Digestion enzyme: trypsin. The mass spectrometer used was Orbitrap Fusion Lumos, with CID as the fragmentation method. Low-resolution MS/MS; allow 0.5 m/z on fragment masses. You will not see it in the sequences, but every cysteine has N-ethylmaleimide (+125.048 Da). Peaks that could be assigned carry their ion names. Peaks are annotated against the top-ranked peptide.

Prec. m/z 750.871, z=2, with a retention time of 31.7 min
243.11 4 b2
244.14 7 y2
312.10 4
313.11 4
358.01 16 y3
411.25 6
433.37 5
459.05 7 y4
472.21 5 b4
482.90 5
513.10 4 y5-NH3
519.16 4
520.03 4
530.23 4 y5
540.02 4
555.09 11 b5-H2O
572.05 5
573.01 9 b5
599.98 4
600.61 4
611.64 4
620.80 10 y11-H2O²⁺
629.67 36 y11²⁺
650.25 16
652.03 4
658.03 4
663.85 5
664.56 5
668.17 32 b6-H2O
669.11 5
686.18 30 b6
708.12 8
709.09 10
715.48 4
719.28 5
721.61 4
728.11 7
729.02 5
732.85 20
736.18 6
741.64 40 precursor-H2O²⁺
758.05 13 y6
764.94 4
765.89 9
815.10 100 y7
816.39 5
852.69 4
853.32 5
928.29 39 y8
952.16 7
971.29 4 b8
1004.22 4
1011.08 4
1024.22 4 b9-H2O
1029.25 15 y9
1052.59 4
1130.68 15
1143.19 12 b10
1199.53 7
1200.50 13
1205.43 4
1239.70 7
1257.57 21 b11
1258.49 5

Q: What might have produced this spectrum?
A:
1) LEQTTIGCATNPK [99%]

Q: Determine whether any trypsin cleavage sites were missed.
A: No.

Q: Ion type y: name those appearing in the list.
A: y2, y3, y4, y5, y6, y7, y8, y9 and y11.

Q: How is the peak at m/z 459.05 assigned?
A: m/z 459.05 is y4: the last 4 residues (TNPK), charge 1+.